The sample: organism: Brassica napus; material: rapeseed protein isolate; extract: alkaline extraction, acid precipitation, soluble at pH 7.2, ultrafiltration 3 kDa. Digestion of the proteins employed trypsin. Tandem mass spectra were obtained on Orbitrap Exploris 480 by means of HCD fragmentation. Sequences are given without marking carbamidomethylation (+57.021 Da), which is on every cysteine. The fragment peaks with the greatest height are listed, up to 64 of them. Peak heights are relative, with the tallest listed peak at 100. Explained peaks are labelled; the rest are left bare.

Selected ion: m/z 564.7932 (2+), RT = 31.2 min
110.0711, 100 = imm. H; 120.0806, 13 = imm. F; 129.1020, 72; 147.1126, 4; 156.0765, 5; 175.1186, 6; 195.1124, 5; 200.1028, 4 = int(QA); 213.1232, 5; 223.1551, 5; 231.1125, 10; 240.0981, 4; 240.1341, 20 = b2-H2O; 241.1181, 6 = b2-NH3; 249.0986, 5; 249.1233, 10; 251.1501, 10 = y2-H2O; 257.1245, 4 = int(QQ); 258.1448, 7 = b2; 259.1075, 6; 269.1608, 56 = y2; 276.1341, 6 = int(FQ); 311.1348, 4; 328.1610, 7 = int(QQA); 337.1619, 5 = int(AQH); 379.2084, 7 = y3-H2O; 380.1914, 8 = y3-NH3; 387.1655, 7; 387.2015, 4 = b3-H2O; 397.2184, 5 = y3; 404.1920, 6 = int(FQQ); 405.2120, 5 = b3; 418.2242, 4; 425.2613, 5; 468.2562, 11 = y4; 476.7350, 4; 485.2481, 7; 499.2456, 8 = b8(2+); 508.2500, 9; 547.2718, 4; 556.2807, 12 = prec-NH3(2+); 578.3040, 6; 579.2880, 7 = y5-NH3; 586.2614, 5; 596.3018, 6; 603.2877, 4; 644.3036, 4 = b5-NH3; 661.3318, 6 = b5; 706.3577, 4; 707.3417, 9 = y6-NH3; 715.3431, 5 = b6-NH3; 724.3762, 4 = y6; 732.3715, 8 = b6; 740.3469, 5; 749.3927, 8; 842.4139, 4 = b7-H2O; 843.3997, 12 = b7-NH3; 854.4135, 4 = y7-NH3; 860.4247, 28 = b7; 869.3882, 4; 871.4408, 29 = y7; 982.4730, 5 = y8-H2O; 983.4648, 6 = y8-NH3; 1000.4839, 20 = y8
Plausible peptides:
* KEFQQAQHL (0.99)
Elemental formula: C50H77N15O15; Precursor error: -0.5 ppm; Share of listed intensity explained: 67%; Backbone bonds with an ion: 7 of 8; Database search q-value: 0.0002